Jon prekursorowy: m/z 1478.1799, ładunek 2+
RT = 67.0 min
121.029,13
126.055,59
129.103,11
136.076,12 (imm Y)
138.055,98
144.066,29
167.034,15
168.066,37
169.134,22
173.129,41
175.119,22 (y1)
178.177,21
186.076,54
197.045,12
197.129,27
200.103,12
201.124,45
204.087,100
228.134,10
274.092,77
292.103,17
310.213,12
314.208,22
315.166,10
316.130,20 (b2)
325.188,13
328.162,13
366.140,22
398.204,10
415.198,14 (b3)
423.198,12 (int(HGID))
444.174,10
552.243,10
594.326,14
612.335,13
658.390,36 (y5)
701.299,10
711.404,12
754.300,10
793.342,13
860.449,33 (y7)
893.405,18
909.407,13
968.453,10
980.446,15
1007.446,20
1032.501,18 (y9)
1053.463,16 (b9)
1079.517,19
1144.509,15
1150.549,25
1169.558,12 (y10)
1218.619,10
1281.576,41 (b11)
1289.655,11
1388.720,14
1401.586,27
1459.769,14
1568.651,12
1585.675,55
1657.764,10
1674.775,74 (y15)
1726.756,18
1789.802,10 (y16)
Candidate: WEVISDEHGIDPTGSYHGDSDLQLER
Probability correct: 0.90
Elemental formula: C127H187N35O47; Calculated monoisotopic mass: 2954.3319 Da; Explained intensity: 21%; Cleavages seen: 10 of 25; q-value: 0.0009; Measured neutral mass: 2954.345 Da

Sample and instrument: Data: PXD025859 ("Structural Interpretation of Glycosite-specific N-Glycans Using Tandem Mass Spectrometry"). Sample details: organism: Mus musculus; material: brain; treatment: hexosaminidase. The digestion used trypsin. The instrument was Orbitrap Fusion Lumos, and the fragmentation method was HCD.